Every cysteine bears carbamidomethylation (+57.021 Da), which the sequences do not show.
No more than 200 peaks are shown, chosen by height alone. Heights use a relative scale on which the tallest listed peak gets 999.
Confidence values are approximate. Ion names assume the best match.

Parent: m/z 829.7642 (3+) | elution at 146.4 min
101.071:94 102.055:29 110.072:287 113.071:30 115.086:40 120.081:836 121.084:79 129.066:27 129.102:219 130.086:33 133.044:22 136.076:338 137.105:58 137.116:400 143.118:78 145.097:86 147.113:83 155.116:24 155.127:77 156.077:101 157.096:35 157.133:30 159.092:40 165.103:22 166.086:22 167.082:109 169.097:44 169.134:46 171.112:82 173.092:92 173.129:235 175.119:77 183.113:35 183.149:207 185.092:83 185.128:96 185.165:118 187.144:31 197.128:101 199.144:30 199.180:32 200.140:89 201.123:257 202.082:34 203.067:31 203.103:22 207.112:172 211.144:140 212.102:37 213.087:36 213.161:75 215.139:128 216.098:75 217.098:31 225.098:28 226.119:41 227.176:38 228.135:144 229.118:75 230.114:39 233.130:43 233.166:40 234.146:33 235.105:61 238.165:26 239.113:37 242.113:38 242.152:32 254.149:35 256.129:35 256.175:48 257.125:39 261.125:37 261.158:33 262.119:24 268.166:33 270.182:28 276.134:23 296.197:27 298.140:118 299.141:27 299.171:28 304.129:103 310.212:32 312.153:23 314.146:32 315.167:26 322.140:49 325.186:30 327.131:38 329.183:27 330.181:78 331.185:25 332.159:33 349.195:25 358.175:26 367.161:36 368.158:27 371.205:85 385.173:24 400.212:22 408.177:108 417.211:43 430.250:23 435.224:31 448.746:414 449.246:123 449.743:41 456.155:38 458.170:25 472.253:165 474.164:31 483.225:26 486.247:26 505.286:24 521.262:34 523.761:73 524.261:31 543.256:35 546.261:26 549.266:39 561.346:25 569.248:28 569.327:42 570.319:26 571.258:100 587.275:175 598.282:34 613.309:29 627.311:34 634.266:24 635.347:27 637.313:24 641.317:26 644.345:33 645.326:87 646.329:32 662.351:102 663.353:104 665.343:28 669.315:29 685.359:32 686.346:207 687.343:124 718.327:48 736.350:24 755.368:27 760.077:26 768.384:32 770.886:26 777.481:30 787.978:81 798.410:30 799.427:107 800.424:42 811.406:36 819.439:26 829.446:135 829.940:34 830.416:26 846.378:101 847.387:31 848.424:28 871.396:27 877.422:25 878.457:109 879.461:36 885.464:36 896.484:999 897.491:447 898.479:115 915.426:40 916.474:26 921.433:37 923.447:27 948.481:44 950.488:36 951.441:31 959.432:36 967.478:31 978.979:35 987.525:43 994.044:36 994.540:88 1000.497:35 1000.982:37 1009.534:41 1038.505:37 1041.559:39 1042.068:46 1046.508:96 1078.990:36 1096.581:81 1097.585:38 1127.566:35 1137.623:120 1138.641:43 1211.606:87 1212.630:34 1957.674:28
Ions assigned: 147.113 (y1 +K); 234.146 (y2 +S); 371.205 (y3 +H); 472.253 (y4 +T); 587.275 (y5 +D); 686.346 (y6 +V); 799.427 (y7 +L); 400.212 (y7^2); 896.484 (y8 +P); 448.746 (y8^2); 505.286 (y9^2 +L); 1096.581 (y10 +S); 1211.606 (y11 +D); 770.886 (y14^2 +TN(deam)L); 235.105 (b2 +FS); 322.140 (b3 +S); 435.224 (b4 +L); 549.266 (b5 +N); 662.351 (b6 +L); 1127.566 (b20^2); 129.102 (y1-H2O); 130.086 (y1-NH3); 669.315 (y6-NH3); 878.457 (y8-H2O); 217.098 (b2-H2O); 304.129 (b3-H2O); 417.211 (b4-H2O); 644.345 (b6-H2O); 645.326 (b6-NH3); 207.112 (a2); 173.129 (SL-CO internal); 183.113 (SL-H2O internal); 183.149 (LP-CO internal); 185.165 (LV-CO internal); 200.140 (LN-CO internal); 201.123 (SL internal); 203.067 (DS internal); 211.144 (LP internal); 213.161 (LV internal); 225.098 (HS internal); 228.135 (LN internal); 229.118 (N(deam)L internal); 239.113 (TH internal); 310.212 (PLV internal); 315.167 (SLN internal); 102.055 (Imm-E); 110.072 (Imm-H); 120.081 (Imm-F); 121.084 (Imm-F isotope); 449.246 (y8^2 isotope); 449.743 (y8^2 2nd isotope); 646.329 (b6-NH3 isotope); 687.343 (y6 isotope); 800.424 (y7 isotope); 879.461 (y8-H2O isotope); 897.491 (y8 isotope); 1097.585 (y10 isotope)
Interpretation: FSSLNLRETN(deam)LDSLPLVDTHSK
P(correct): 85%
Alternative assignments: FSSLN(deam)LRETNLDSLPLVDTHSK (5%)
Modifications: deamidation on N10 | Chemical formula: C108H175N29O38 | Intensity explained: 51% | Bonds covered: 17 of 21 | Protein match: Vimentin (VIM, P08670) | Protein's organism: Homo sapiens | Observed mass: 2486.271 Da

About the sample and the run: Sample organism: Homo sapiens. Sample details: material: formalin-fixed paraffin-embedded tumor tissue; clinical group: diffuse large B-cell lymphoma; mixed: patient tumor and super-SILAC cell line standard; extract: tryptic peptides, strong anion exchange fractionation. MS/MS fragmentation: HCD.